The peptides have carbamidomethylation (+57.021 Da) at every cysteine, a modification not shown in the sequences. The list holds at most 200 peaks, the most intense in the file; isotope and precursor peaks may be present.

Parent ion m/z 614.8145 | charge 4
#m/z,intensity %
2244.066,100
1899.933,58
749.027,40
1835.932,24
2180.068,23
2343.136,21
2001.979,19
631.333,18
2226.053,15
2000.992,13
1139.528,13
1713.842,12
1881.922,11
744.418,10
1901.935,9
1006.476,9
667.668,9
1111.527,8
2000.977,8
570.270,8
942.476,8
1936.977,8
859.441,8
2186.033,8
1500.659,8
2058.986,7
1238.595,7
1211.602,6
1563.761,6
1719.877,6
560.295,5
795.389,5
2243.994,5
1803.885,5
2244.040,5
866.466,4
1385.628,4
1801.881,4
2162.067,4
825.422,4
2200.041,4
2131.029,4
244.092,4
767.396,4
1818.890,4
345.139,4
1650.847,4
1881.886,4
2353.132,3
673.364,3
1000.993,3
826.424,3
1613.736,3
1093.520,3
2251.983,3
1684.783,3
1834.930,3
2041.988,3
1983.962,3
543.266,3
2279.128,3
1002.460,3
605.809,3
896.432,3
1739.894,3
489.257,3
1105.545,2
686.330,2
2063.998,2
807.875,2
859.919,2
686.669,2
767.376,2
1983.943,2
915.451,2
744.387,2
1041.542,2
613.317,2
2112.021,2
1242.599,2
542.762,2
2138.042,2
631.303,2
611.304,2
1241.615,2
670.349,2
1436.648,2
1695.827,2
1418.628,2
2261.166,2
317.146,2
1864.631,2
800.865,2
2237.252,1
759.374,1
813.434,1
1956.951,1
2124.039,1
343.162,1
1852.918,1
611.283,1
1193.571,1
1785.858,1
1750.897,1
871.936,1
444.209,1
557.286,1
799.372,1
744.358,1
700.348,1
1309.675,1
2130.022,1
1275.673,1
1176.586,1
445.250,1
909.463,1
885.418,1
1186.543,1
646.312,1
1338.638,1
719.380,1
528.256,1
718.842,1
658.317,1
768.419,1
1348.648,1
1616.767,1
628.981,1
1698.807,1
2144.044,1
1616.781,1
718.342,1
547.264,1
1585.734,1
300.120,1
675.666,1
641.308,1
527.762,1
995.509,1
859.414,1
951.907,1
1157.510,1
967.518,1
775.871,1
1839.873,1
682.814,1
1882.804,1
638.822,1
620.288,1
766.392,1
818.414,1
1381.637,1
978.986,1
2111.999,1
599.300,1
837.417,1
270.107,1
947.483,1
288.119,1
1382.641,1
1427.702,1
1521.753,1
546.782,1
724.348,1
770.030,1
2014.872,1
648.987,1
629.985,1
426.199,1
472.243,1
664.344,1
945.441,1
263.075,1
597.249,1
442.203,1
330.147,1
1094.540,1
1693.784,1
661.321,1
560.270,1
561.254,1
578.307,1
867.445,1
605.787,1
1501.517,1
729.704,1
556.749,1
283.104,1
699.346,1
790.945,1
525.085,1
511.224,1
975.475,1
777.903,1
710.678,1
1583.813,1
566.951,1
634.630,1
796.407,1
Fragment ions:
ion	m/z
y3	489.257
y4	560.295
y5	631.333
y6	744.418
y7	859.441
y8	1006.476
y9	1105.545
y10	1242.599
y16	1899.933
y17	2000.977
y17^2	1000.993
y17^3	667.668
y18	2130.022
y18^3	710.678
y20	2244.066
y21	2343.136
b20^3	699.346
y4-NH3	543.266
y8-CH4SO	942.476
y9-CH4SO	1041.542
y11-H2O^2	641.308
y14-NH3	1698.807
y15-NH3	1785.858
y16-CH4SO	1835.932
y16-H2O	1881.922
y17-CH4SO	1936.977
y17-NH3	1983.943
y18-H2O	2112.021
y20-CH4SO	2180.068
y20-H2O	2226.053
y21-CH4SO	2279.128
b12-NH3^2	599.300
b19-H2O^2	975.475
internal-GGE	244.092
internal-GET-H2O	270.107
internal-GET	288.119
internal-VGGE	343.162
internal-GGET	345.139
internal-PRYGH	611.304
y17+i	2001.979
Candidate: LVGGETPSPRYGHVM[Oxidation]DIAAQRW
Estimated confidence: confident
PTMs: oxidation on M15
Molecular formula: C108H166N32O32S
Calculated monoisotopic mass: 2455.2067 Da
Explained intensity: 50%
Bonds covered: 14 of 21
Neutral mass: 2455.229 Da

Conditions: Biological source: Arabidopsis thaliana. The study maps in vitro phosphorylation sites of the Arabidopsis phosphatase BSU1 (Kelch domain, phosphatase domain and full-length protein) expressed in baculovirus-infected insect cells. The proteins were analysed alone (control) or after incubation with the GSK3 kinase BIN2 expressed in E. coli, with ATP and MgCl2. The enzyme used for digestion was chymotrypsin.